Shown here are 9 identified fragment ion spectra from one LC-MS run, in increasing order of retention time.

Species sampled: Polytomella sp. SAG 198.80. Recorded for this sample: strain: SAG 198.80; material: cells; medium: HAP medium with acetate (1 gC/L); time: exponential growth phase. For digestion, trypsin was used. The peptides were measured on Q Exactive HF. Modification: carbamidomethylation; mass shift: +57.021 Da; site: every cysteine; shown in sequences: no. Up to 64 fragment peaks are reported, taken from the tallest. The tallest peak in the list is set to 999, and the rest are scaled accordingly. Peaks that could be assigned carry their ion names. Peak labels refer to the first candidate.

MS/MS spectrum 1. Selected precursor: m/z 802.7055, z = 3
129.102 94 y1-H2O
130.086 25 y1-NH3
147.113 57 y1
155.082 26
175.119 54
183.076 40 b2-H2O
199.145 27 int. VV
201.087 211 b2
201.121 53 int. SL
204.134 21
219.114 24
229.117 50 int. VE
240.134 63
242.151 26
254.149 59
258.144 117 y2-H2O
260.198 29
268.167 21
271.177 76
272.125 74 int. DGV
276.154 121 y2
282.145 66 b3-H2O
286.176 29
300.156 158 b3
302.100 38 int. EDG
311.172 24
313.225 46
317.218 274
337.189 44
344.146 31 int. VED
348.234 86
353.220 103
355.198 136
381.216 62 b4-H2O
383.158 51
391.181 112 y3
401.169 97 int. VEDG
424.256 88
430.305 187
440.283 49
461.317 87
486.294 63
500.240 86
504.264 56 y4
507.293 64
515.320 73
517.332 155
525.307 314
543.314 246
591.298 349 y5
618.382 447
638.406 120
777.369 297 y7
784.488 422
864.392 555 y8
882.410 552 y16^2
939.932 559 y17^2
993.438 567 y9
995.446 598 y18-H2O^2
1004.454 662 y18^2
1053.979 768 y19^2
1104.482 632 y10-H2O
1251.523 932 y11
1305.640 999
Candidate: EAVVEDGVVEKEEESGESLDEK
Assignment confidence: 0.99

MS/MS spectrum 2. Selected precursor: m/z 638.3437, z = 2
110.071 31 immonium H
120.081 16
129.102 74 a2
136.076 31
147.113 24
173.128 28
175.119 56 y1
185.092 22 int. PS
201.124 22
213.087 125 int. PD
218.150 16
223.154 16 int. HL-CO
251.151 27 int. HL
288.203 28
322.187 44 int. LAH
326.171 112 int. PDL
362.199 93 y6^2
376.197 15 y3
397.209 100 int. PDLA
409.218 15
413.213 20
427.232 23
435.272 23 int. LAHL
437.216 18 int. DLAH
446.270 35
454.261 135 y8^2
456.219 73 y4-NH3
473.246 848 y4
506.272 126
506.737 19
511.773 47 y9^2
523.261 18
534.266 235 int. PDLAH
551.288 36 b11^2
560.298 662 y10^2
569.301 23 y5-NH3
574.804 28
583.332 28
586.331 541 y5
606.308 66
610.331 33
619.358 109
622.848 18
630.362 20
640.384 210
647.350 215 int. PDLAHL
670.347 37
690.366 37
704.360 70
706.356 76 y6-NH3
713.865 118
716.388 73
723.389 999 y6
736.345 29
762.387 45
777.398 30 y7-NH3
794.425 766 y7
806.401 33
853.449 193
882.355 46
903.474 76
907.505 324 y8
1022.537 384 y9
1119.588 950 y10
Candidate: GVPDLAHLPSNR
Assignment confidence: 0.99

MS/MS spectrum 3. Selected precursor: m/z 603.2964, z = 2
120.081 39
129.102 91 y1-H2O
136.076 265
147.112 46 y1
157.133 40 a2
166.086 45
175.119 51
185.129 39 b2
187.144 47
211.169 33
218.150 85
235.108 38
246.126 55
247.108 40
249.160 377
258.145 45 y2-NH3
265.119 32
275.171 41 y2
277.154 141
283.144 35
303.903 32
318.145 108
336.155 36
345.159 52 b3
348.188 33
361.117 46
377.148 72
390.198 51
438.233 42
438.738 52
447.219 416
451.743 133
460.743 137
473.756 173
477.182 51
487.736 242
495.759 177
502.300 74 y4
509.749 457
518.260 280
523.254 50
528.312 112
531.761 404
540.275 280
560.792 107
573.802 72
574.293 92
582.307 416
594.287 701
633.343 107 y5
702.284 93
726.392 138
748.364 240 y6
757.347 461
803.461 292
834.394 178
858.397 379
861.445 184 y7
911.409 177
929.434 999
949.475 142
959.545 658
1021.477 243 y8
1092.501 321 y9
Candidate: IACLDMNLQK
Assignment confidence: 0.90

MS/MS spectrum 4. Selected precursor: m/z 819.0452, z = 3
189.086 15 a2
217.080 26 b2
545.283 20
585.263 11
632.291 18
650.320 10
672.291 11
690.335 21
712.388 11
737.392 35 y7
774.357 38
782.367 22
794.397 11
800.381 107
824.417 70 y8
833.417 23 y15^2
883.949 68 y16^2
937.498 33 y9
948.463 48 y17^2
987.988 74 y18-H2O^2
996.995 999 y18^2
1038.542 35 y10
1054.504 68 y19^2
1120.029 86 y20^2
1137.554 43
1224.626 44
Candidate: SEMDPETNEREVTLSGTYGALR
Assignment confidence: 0.90

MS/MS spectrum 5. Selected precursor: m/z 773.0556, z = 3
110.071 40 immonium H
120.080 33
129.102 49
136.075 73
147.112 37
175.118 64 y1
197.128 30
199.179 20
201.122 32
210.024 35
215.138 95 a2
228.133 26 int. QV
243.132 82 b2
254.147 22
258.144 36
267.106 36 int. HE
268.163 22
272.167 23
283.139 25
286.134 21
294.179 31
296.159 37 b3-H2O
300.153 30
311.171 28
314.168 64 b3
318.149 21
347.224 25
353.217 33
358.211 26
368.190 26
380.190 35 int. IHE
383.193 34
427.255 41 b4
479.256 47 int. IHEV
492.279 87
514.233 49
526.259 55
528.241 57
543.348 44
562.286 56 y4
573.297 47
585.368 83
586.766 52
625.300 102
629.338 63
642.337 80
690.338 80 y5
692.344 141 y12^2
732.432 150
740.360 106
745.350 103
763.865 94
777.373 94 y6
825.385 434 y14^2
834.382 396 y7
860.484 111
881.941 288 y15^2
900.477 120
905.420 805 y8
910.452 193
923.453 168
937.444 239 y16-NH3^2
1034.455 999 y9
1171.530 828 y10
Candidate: ELALQIHEVLHEAGSQCQVR
Assignment confidence: 0.99

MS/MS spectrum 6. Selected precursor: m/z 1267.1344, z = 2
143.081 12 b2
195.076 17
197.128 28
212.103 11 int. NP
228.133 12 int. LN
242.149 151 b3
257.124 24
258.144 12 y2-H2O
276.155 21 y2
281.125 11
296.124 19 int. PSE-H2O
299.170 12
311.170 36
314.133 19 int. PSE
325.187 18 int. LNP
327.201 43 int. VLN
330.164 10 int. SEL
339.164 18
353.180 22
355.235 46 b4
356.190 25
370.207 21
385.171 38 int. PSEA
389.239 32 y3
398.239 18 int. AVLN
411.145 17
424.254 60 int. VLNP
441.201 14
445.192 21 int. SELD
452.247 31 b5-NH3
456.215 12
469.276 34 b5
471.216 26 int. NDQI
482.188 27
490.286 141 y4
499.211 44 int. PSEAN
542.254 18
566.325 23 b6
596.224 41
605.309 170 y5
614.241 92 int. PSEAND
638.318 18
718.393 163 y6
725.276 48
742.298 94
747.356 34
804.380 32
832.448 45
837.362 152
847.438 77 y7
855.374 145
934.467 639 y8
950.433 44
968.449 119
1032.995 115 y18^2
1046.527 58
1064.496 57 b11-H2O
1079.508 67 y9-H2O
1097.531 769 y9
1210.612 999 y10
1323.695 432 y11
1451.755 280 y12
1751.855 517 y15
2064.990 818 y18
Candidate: AAVLNPSEANDQILYSELDTLEK
Assignment confidence: 0.99

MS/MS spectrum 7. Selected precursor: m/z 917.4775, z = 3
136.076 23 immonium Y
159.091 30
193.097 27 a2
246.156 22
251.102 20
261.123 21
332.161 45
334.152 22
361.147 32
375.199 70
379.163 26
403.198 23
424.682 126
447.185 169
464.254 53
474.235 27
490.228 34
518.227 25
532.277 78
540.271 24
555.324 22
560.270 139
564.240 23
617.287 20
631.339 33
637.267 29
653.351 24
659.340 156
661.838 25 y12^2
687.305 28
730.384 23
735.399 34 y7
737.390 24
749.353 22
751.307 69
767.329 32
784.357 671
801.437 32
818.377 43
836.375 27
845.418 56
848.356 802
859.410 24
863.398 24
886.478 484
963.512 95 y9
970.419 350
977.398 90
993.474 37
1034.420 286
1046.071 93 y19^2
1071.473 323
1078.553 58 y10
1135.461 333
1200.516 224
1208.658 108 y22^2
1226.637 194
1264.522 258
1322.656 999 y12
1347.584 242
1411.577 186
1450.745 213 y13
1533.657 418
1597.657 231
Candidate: GYNPEVVDLISLKPFDLDTVSSSVR
Assignment confidence: 0.90

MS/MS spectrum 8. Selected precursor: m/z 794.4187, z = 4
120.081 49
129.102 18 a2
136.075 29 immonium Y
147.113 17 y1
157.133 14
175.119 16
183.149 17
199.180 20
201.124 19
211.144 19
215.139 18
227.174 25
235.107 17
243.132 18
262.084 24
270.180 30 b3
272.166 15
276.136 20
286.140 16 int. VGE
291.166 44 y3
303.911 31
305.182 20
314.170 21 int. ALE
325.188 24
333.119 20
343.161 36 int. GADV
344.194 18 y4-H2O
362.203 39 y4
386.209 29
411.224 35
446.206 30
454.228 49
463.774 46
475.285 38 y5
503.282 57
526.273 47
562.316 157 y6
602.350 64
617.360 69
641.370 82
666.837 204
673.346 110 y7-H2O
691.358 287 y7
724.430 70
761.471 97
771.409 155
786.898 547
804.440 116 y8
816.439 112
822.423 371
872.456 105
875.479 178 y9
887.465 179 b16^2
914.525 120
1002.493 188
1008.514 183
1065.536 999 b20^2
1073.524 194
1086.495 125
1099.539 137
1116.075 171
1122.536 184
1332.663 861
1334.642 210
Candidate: VGLVGEKVDLTYAYQHLGADVAALESLASGK
Assignment confidence: 0.90

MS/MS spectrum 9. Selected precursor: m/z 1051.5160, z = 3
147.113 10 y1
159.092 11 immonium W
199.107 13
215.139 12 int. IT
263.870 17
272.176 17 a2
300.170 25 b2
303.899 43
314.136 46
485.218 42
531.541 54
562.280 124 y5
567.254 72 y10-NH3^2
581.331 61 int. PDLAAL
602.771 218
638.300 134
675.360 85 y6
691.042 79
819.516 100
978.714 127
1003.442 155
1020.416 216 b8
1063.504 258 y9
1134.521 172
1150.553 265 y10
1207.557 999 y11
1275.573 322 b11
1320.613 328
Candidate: WLAYCNPDLAALITETLGSDSWINETAK
Assignment confidence: 0.90